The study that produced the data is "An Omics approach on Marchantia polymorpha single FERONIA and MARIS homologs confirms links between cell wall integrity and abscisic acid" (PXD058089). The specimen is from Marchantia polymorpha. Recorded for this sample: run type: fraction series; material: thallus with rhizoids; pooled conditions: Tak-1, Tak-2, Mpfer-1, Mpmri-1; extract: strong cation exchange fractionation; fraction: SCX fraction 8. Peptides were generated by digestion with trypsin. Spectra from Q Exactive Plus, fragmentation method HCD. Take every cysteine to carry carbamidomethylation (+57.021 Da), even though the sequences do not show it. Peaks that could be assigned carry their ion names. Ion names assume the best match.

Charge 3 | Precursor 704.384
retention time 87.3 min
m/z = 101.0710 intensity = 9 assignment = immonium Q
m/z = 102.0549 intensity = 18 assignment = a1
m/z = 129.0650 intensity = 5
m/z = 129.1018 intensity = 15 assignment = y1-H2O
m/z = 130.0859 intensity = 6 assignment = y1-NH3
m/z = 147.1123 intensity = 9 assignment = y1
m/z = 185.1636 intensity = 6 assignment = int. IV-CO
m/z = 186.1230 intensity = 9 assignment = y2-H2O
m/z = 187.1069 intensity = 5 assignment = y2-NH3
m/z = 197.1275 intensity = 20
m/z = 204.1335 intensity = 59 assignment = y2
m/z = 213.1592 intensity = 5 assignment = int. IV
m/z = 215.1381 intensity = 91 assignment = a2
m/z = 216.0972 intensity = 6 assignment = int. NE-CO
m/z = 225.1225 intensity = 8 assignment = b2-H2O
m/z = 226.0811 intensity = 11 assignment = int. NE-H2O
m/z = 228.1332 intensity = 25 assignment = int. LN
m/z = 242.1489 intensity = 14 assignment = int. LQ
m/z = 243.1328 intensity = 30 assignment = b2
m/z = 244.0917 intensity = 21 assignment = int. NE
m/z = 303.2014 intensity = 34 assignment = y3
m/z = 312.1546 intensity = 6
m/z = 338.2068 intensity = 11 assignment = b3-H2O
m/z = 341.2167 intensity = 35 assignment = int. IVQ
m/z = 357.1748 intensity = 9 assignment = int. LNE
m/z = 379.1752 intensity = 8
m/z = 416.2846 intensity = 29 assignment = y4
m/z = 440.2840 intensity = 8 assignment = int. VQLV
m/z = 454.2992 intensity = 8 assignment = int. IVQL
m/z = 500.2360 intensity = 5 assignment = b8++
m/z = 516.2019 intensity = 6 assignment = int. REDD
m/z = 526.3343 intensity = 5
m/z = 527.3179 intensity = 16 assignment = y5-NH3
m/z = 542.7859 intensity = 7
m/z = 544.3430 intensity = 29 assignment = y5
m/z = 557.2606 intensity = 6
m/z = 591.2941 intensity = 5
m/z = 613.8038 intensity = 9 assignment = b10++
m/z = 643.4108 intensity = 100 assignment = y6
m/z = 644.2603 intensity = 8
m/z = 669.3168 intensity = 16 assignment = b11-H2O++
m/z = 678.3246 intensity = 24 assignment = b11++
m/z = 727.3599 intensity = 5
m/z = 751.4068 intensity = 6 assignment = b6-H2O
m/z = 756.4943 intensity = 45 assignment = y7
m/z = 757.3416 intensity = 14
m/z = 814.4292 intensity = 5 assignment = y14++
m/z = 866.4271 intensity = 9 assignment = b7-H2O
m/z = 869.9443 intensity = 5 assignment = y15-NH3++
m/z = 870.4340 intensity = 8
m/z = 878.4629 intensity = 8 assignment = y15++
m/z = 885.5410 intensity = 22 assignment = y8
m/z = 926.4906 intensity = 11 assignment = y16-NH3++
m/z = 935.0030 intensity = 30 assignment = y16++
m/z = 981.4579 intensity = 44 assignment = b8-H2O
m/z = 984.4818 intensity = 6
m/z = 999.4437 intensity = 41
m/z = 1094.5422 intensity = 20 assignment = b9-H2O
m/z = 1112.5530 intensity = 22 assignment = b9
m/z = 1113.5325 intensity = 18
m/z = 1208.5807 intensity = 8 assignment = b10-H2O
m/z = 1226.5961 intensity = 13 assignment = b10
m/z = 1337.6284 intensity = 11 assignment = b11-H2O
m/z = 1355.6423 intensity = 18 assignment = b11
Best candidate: EILQREDDLNEIVQLVGK, 99%
Mods: none
Monoisotopic mass: 2110.1270 Da
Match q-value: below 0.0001